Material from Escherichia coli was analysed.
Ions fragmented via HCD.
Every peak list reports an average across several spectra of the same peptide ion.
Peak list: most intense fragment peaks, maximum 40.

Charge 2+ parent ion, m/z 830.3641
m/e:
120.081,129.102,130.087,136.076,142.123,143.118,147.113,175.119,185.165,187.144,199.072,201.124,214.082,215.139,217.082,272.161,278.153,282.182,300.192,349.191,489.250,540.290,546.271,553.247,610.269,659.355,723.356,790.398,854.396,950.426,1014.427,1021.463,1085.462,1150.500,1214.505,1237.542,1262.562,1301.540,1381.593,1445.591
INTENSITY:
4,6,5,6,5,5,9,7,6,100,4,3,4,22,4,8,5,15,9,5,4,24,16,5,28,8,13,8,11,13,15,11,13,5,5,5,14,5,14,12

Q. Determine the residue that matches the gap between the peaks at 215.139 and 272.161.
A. The two peaks differ by 57.022; this matches glycine (G), residue mass 57.021.

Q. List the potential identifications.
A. TIGSSEAC(+57.02)MLGGM(+15.99)AMK - firm

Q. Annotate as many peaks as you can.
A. y_1-H2O at 129.10; y_1-NH3 at 130.09; y_1 at 147.11; a_2 at 187.14; internal SE-H2O at 199.07; b_2 at 215.14; internal SE at 217.08; b_3 at 272.16; y_2 at 278.15; y_3 at 349.19; y_5-CH4SO at 489.25; y_6-CH4SO at 546.27; y_5 at 553.25; y_6 at 610.27; y_7-CH4SO at 659.36; y_7 at 723.36; y_8-CH4SO at 790.40; y_8 at 854.40; y_9-CH4SO at 950.43; y_9 at 1014.43; y_10-CH4SO at 1021.46; y_10 at 1085.46; y_11-CH4SO at 1150.50; y_11 at 1214.51; y_12-CH4SO at 1237.54; y_12 at 1301.54; y_14-CH4SO at 1381.59; y_14 at 1445.59

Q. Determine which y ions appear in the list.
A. y1, y2, y3, y5, y6, y7, y8, y9, y10, y11, y12 and y14.

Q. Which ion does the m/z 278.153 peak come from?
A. At m/z 278.153 the ion is y_2, which denotes the last 2 residues (MK), charge 1+.